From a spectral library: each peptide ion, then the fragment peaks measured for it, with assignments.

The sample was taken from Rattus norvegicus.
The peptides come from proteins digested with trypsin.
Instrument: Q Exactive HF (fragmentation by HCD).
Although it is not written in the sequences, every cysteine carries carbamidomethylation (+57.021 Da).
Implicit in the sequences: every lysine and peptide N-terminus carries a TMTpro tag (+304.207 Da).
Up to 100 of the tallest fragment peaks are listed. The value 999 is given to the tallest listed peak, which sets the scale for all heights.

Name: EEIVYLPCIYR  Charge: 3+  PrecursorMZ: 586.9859
- 120.081 / 466
- 136.076 / 999 [immonium Y]
- 155.082 / 45
- 158.093 / 65 [y1-NH3+]
- 159.092 / 33
- 167.082 / 50
- 175.119 / 301 [y1+]
- 183.113 / 65
- 183.149 / 27 [internal-LP-CO]
- 199.071 / 28
- 201.106 / 30
- 201.124 / 51
- 206.093 / 41
- 211.144 / 29 [internal-LP]
- 217.082 / 53
- 228.135 / 59
- 229.101 / 29
- 230.096 / 137 [internal-PC-CO]
- 230.170 / 176
- 233.180 / 49
- 235.108 / 64
- 235.144 / 54
- 241.082 / 73
- 246.127 / 109 [internal-CI-CO]
- 249.160 / 76 [internal-YL-CO]
- 258.091 / 390 [internal-PC]
- 258.108 / 51
- 274.122 / 48 [internal-CI]
- 277.155 / 40 [internal-YL]
- 280.166 / 90
- 294.145 / 33
- 304.024 / 48
- 305.214 / 212 [cleaved tag]
- 312.155 / 27
- 321.156 / 88 [y2-NH3+]
- 323.217 / 47
- 323.226 / 41
- 330.704 / 26
- 338.182 / 74 [y2+]
- 343.144 / 47
- 354.678 / 107 [y5++]
- 359.214 / 39
- 371.175 / 170 [internal-LPC]
- 387.737 / 35
- 388.288 / 38
- 390.304 / 115
- 400.165 / 37
- 404.283 / 42
- 406.262 / 44 [a1+]
- 418.299 / 472
- 420.241 / 38
- 433.274 / 62
- 434.241 / 37 [y3-NH3+]
- 434.257 / 236 [b1+]
- 436.256 / 30
- 451.267 / 102 [y3+]
- 451.320 / 464
- 452.284 / 51
- 489.372 / 34
- 490.295 / 35
- 506.244 / 26
- 513.249 / 29
- 517.367 / 479
- 522.358 / 288
- 534.239 / 35 [internal-YLPC]
- 534.394 / 38
- 535.305 / 116 [a2+]
- 547.317 / 184
- 548.374 / 26
- 562.297 / 58
- 563.300 / 861 [b2+]
- 564.404 / 37
- 567.296 / 65
- 594.270 / 28 [y4-NH3+]
- 611.297 / 188 [y4+]
- 617.341 / 49
- 632.406 / 60
- 645.426 / 285
- 648.354 / 27
- 648.389 / 180 [a3+]
- 660.401 / 84
- 669.426 / 94
- 675.380 / 43
- 676.384 / 760 [b3+]
- 682.335 / 29
- 691.324 / 90 [y5-NH3+]
- 708.350 / 733 [y5+]
- 714.365 / 74
- 717.375 / 40
- 717.422 / 299
- 735.386 / 50
- 746.475 / 47
- 747.453 / 43 [a4+]
- 774.470 / 324
- 775.450 / 431 [b4+]
- 784.453 / 30
- 821.435 / 102 [y6+]
- 848.469 / 35
- 938.516 / 51 [b5+]
- 984.498 / 153 [y7+]
How sure: 0.99

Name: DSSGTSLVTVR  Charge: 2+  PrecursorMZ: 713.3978
- 120.081 / 25
- 140.626 / 26
- 141.184 / 31
- 142.098 / 34
- 158.093 / 125 [y1-NH3+]
- 173.129 / 168
- 175.119 / 971 [y1+]
- 175.157 / 27
- 183.113 / 44
- 201.124 / 163
- 230.171 / 280
- 232.178 / 32
- 233.181 / 97
- 257.161 / 98 [y2-NH3+]
- 274.188 / 128 [y2+]
- 297.120 / 30
- 304.028 / 224
- 305.215 / 197 [cleaved tag]
- 321.210 / 45
- 323.225 / 138
- 333.141 / 29 [internal-SSGT]
- 340.199 / 26
- 348.221 / 25
- 358.210 / 79 [y3-NH3+]
- 359.241 / 33
- 367.687 / 46
- 375.236 / 118 [y3+]
- 375.257 / 256
- 376.252 / 26
- 376.289 / 49
- 383.230 / 26
- 388.288 / 68
- 393.268 / 183
- 402.197 / 169
- 404.284 / 73
- 411.203 / 116
- 418.300 / 36
- 420.242 / 237 [b1+]
- 428.215 / 36
- 451.321 / 116
- 467.745 / 33
- 468.278 / 32
- 474.304 / 65 [y4+]
- 475.321 / 37
- 497.237 / 52
- 507.276 / 72 [b2+]
- 515.247 / 49
- 527.283 / 29
- 545.294 / 26
- 562.353 / 34
- 587.389 / 61 [y5+]
- 594.306 / 46 [b3+]
- 596.305 / 25
- 651.328 / 108 [b4+]
- 674.420 / 97 [y6+]
- 691.385 / 27
- 694.405 / 26
- 695.495 / 25
- 734.364 / 42 [b5-H2O+]
- 752.376 / 78 [b5+]
- 775.468 / 37 [y7+]
- 803.386 / 34
- 821.398 / 205 [b6-H2O+]
- 832.490 / 68 [y8+]
- 839.409 / 262 [b6+]
- 875.494 / 30
- 907.422 / 34
- 919.521 / 68 [y9+]
- 924.495 / 65 [a7+]
- 934.481 / 92 [b7-H2O+]
- 952.492 / 148 [b7+]
- 962.529 / 138
- 976.542 / 36
- 988.545 / 98 [y10-H2O+]
- 1006.555 / 999 [y10+]
- 1051.558 / 59 [b8+]
- 1103.639 / 68
- 1121.585 / 42
- 1134.592 / 30 [b9-H2O+]
- 1152.605 / 29 [b9+]
- 1178.605 / 25
- 1194.619 / 28
- 1196.624 / 69
- 1221.625 / 59
- 1224.633 / 47
- 1225.636 / 54
- 1227.646 / 37
- 1247.631 / 119
- 1250.638 / 67
- 1251.645 / 92
- 1252.649 / 122
- 1253.649 / 122
- 1264.654 / 232
- 1265.654 / 483
- 1268.665 / 325
- 1268.745 / 33
- 1269.667 / 451
- 1270.671 / 585
- 1271.595 / 24
- 1298.664 / 36
How sure: 0.99